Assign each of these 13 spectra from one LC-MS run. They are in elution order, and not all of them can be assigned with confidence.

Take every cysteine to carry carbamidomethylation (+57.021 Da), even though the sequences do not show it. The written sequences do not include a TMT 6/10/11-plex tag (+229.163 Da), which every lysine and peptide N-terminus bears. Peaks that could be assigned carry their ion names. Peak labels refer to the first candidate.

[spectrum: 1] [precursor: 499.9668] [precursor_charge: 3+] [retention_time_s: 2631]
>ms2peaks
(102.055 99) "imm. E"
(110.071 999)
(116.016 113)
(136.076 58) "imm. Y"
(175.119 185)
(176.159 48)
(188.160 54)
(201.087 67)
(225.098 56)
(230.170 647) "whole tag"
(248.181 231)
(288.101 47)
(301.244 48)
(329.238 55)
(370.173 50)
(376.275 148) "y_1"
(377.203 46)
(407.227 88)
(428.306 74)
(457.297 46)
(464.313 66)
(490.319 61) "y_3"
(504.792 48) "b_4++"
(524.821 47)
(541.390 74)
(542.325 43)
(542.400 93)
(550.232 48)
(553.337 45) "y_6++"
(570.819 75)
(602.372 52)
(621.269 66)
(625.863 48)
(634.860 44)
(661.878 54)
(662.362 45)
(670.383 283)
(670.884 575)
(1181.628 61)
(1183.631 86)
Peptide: YKEEGGK 50%

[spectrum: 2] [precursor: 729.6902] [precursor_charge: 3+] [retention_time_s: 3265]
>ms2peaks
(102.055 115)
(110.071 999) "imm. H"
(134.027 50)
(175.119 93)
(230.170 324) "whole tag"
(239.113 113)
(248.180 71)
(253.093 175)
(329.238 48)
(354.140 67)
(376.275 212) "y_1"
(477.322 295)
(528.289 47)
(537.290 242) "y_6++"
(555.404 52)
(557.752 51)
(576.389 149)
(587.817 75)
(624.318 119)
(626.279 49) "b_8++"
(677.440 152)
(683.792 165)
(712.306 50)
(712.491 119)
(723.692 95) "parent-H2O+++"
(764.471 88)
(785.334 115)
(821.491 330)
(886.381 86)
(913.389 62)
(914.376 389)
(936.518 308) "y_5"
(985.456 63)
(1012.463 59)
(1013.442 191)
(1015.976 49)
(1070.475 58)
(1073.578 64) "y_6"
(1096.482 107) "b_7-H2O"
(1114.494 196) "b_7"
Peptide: MFCFDPSHNM[Oxidation]WLK 30%

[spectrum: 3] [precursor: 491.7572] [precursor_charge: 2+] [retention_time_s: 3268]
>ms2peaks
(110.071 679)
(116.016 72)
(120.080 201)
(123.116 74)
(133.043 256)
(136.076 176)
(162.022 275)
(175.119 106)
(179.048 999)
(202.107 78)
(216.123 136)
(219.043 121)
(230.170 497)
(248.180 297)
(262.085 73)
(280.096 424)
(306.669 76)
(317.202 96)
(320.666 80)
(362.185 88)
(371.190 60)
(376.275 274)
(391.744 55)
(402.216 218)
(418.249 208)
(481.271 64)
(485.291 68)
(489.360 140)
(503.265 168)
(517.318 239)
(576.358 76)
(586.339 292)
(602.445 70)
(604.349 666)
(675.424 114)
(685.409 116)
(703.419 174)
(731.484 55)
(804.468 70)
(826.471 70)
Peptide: no reliable match

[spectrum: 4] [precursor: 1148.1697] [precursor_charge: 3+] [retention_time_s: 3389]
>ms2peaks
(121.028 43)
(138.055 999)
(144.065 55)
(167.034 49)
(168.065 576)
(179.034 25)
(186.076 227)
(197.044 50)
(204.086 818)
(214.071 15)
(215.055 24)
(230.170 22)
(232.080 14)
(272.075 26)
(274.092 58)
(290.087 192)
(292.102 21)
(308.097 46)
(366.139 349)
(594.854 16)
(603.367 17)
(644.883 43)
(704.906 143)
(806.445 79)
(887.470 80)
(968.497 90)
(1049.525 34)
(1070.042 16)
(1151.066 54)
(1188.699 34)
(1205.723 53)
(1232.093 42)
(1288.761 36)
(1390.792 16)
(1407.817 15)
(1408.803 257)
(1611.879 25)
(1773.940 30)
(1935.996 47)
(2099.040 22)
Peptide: unidentified

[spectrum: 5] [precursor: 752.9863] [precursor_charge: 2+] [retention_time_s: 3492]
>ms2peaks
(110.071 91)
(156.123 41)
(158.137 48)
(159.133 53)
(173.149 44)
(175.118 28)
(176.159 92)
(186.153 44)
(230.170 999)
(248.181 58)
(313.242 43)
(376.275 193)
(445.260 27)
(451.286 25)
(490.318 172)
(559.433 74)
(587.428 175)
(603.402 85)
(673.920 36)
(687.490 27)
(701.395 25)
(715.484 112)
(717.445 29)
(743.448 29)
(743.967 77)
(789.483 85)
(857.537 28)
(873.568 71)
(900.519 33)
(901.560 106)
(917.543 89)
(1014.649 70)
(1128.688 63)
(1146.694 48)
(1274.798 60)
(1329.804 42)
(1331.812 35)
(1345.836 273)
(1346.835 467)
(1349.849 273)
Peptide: unidentified

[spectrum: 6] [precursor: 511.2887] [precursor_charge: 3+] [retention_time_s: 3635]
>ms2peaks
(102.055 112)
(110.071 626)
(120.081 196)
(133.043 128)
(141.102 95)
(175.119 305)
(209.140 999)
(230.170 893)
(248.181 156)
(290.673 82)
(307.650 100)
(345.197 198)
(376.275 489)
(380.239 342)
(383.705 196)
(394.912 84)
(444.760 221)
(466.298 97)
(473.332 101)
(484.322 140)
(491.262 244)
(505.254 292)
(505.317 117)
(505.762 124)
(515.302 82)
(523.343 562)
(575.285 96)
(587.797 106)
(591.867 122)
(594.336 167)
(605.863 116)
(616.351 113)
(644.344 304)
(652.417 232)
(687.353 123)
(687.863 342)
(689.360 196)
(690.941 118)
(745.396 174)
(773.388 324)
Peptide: unknown

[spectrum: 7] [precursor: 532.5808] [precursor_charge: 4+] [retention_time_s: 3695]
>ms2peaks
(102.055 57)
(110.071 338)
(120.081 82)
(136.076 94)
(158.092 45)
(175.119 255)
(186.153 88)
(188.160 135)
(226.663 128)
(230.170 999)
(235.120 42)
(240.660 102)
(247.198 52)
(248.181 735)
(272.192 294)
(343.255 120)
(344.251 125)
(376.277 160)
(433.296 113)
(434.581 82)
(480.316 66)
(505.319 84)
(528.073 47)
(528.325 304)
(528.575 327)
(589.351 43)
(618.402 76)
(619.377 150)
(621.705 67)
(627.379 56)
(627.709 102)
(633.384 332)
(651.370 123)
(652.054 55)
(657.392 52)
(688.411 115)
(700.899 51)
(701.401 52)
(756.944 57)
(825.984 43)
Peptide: unknown

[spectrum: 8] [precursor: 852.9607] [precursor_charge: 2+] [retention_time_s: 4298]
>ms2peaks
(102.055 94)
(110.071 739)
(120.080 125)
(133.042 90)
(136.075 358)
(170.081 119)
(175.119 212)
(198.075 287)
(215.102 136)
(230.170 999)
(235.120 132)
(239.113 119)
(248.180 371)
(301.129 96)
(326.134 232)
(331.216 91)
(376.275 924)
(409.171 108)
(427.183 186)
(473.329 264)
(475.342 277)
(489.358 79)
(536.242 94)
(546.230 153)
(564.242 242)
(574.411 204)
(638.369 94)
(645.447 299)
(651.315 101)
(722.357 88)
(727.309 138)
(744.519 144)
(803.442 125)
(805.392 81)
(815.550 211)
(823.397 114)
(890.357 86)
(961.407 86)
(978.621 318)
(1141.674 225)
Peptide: no confident match

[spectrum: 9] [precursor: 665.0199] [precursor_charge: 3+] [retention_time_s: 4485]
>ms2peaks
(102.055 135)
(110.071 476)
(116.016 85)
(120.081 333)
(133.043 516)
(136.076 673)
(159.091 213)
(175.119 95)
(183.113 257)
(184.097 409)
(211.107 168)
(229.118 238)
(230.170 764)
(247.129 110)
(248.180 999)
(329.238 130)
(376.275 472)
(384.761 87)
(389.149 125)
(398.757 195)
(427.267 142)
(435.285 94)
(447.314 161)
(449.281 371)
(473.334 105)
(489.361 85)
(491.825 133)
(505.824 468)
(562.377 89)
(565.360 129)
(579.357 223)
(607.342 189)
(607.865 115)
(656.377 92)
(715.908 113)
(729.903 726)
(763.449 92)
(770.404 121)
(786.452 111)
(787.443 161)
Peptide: no reliable match

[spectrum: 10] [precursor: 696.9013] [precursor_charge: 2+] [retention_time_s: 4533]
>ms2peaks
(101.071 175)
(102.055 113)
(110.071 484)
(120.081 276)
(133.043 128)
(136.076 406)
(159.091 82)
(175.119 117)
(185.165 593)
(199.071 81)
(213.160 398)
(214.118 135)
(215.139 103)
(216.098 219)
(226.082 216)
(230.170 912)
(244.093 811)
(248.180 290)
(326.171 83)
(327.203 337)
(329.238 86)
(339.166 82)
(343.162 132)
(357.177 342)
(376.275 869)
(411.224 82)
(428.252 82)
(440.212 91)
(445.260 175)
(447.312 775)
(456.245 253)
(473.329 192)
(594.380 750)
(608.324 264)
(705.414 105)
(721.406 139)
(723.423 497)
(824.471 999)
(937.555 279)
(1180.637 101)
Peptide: no reliable match

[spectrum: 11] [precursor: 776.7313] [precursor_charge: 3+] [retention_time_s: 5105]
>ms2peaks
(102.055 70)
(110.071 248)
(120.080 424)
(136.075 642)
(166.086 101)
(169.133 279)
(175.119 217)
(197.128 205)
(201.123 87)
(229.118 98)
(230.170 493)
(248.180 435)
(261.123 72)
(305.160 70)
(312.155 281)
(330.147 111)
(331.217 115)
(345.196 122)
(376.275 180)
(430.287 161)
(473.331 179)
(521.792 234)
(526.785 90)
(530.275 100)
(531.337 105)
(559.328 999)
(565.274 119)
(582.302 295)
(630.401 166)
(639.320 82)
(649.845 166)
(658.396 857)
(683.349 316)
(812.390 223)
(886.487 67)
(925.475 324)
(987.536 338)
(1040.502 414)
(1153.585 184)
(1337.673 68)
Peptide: no reliable match

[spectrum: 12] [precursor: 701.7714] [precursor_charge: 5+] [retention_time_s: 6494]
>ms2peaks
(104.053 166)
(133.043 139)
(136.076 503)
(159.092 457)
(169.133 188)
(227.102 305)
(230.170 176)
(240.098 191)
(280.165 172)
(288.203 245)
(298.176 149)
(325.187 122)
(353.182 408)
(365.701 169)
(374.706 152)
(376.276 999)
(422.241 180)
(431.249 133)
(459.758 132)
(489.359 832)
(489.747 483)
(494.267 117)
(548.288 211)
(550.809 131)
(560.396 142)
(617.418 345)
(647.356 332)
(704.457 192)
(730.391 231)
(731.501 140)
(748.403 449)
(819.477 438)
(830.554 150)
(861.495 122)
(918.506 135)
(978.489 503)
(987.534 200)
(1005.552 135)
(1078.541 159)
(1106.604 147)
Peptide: unassigned

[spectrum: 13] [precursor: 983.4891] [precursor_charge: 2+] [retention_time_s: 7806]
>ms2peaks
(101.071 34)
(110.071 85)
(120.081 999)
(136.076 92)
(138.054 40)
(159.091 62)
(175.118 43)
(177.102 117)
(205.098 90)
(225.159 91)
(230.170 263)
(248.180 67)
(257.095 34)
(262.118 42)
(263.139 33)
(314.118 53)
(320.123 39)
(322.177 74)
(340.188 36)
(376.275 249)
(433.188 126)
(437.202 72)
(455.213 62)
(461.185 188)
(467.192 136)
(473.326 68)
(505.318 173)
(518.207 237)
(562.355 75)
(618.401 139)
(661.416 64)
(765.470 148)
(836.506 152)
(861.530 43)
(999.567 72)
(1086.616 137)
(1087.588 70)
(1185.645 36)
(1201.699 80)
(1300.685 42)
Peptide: not identified

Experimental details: Derived from Bos taurus. Recorded for this sample: material: serum; time: 12-24 h after calving; mixed groups: retained placenta and physiologic puerperium samples plus pooled internal standard. Protease used: trypsin. Spectra from Q Exactive.